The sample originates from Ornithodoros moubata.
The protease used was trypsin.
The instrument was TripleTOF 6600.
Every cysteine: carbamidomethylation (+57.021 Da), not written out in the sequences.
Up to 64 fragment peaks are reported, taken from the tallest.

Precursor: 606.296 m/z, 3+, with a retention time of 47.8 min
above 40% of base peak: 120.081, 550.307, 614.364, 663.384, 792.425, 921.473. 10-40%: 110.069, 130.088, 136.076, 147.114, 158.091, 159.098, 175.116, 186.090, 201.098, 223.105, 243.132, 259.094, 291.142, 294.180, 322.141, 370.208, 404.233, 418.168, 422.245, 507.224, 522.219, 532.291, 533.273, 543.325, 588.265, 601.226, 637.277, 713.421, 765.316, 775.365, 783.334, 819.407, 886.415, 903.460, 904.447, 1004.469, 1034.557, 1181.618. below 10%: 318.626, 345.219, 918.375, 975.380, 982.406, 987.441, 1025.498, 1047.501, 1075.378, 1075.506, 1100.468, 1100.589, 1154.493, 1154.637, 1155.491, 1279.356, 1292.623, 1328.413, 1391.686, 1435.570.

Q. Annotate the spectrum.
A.
ion	m/z
y1 +K	147.114
y2 +F	294.180
y3 +Q	422.245
y4 +Q	550.307
y5 +L	663.384
y6 +E	792.425
y7 +E	921.473
y8 +L	1034.557
y9 +F	1181.618
b2 +NA	186.090
b5 +SYA	507.224
b7 +EF	783.334
b10 +LEE	1154.493
y1-NH3	130.088
y3-H2O	404.233
y4-H2O	532.291
y4-NH3	533.273
y7-H2O	903.460
y7-NH3	904.447
b4-H2O	418.168
b7-H2O	765.316
a2	158.091
internal EE	259.094
internal ASY	322.141
internal LQQ	370.208
imm. F	120.081
imm. Y	136.076

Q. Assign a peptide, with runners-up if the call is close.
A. NASYAEFLEELQQFK
Confidence: confident, 99%

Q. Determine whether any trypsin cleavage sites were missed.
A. It has none.

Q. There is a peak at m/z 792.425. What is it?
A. Peak at m/z 792.425, assigned y6: the last 6 residues (ELQQFK), charge 1+.

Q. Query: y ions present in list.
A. y1, y2, y3, y4, y5, y6, y7, y8 and y9.

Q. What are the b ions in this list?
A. b2, b5, b7 and b10.